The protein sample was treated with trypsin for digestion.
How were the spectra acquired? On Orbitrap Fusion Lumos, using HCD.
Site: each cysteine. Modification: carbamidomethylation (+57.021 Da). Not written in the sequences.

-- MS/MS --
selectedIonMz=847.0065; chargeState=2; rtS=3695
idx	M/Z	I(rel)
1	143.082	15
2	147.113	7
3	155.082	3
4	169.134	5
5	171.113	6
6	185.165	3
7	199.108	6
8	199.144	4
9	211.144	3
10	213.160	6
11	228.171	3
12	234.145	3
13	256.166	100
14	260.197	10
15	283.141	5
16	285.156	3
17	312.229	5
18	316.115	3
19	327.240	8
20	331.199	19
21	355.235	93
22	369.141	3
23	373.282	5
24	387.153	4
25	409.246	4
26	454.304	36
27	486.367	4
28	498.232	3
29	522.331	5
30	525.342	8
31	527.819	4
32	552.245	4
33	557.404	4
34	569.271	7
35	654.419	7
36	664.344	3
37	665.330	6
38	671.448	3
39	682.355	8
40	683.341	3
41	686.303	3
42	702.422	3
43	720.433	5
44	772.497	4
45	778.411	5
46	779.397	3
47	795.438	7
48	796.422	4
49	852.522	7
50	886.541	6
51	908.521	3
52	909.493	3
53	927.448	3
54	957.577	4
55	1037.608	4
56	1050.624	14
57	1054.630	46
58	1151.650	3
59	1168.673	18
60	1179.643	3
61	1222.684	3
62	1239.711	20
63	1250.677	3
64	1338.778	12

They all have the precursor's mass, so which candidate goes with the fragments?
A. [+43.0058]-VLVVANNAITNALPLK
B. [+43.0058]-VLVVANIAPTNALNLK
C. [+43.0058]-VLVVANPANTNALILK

Answer: C
b and y ions that find a matching peak: 12 for A, 12 for B and 19 for C.

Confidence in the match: fairly confident, 90%
Peak annotations: 147.113 y1 | 260.197 y2 | 373.282 y3 | 486.367 y4 | 557.404 y5 | 671.448 y6 | 772.497 y7 | 886.541 y8 | 957.577 y9 | 1054.630 y10 | 527.819 y10^2 | 1168.673 y11 | 1239.711 y12 | 1338.778 y13 | 143.082 b1 | 256.166 b2 | 355.235 b3 | 454.304 b4 | 525.342 b5 | 654.419 y6-NH3 | 1037.608 y10-NH3 | 1151.650 y11-NH3 | 1222.684 y12-NH3 | 228.171 a2 | 327.240 a3 | 171.113 VA internal | 185.165 LV-CO internal | 199.144 VV internal | 213.160 LV internal | 283.141 ANP internal | 285.156 VAN internal | 312.229 LVV internal | 498.232 PANTN internal | 569.271 PANTNA internal